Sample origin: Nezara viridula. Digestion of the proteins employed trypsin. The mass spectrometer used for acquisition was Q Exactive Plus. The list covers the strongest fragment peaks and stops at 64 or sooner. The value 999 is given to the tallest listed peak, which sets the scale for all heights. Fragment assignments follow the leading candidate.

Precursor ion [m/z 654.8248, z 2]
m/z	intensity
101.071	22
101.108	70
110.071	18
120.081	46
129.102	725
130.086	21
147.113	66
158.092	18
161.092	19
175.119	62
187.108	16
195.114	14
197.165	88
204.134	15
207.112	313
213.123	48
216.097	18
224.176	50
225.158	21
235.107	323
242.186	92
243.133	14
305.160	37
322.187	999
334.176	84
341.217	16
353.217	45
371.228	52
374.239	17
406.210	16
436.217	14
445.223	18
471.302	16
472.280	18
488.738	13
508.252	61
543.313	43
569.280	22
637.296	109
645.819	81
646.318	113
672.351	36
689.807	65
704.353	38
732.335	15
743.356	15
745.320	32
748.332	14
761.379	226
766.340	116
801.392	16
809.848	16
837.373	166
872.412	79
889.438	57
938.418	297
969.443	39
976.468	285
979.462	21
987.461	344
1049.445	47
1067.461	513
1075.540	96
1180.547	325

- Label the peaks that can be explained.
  [(175.119, "y1 +R"), (322.187, "y2 +F"), (508.252, "y4 +AD"), (637.296, "y5 +E"), (766.340, "y6 +E"), (837.373, "y7 +A"), (938.418, "y8 +T"), (1067.461, "y9 +E"), (1180.547, "y10 +L"), (242.186, "b2 +KL"), (371.228, "b3 +E"), (472.280, "b4 +T"), (543.313, "b5 +A"), (672.351, "b6 +E"), (801.392, "b7 +E"), (987.461, "b9 +AD"), (158.092, "y1-NH3"), (305.160, "y2-NH3"), (748.332, "y6-H2O"), (1049.445, "y9-H2O"), (224.176, "b2-H2O"), (225.158, "b2-NH3"), (353.217, "b3-H2O"), (969.443, "b9-H2O"), (101.108, "a1"), (645.819, "precursor-H2O²⁺"), (243.133, "internal LE"), (120.081, "imm. F"), (646.318, "precursor-H2O²⁺ 13C")]

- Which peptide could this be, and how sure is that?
  1) KLETAEEADFR 0.99